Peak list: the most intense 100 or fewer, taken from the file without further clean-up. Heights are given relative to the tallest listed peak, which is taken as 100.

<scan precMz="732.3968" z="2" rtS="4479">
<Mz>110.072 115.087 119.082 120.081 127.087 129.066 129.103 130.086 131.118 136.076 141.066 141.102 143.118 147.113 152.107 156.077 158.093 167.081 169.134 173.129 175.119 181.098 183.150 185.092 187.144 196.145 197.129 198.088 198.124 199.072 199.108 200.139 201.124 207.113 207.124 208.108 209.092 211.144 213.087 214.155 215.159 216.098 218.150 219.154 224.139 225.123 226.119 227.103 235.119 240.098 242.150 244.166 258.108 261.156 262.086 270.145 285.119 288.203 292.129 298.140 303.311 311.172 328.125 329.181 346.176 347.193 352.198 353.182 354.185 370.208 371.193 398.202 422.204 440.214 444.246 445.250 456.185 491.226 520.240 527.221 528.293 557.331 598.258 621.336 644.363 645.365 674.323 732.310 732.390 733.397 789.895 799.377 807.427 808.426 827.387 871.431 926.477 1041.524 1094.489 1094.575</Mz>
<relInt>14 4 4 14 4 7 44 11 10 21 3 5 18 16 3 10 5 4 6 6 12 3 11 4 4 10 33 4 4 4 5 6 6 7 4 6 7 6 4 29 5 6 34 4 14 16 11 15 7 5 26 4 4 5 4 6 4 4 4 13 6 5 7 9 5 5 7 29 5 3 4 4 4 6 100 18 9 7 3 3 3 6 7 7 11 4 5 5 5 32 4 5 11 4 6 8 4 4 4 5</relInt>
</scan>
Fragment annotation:
147.113: y1+
218.150: y2+
347.193: y3+
444.246: y4+
557.331: y5+
644.363: y6+
807.427: y7+
1094.575: y10+
242.150: b2+
370.208: b3+
129.103: y1-H2O+
130.086: y1-NH3+
200.139: y2-H2O+
201.124: y2-NH3+
329.181: y3-H2O+
224.139: b2-H2O+
225.123: b2-NH3+
352.198: b3-H2O+
353.182: b3-NH3+
440.214: b4-NH3+
214.155: a2+
732.390: prec++
183.150: int. IP-CO
198.088: int. QS-H2O
199.108: int. PE-CO
209.092: int. PE-H2O
211.144: int. IP
216.098: int. QS
227.103: int. PE
298.140: int. PEA
136.076: Imm-Y
215.159: a2+ iso1
219.154: y2+ iso1
354.185: b3-NH3+ iso1
445.250: y4+ iso1
645.365: y6+ iso1
808.426: y7+ iso1
Candidates, best first:
1. QLQSSLYSIPEAK: 99%
Mods: none | Elemental formula: C65H106N16O22 | Calculated mass: 1462.7668 Da | Precursor error: +8.4 ppm | Matched intensity: 55% | Bonds covered: 9 of 12 | Protein's organism: Mus musculus | Observed mass: 1462.779 Da | Order taken from the database: Q1-L2, S4-L6
Likely co-fragmented peptide: LQEYFSVAAGAGDH, 2+, precursor 732.84. Ions: y1+ 156.077, y3+ 328.125, b3+ 371.193, y5+ 456.185, y6+ 527.221, y7+ 598.258, y11+ 1094.489

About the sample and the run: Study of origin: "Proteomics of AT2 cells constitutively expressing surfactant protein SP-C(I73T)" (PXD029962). The specimen is from Mus musculus. Conditions of this sample: strain: C57BL/6J; material: isolated lung alveolar type 2 cells; genotype: wild type (WT/CreERT). The protease here was trypsin. Which instrument and fragmentation? Q Exactive HF and HCD.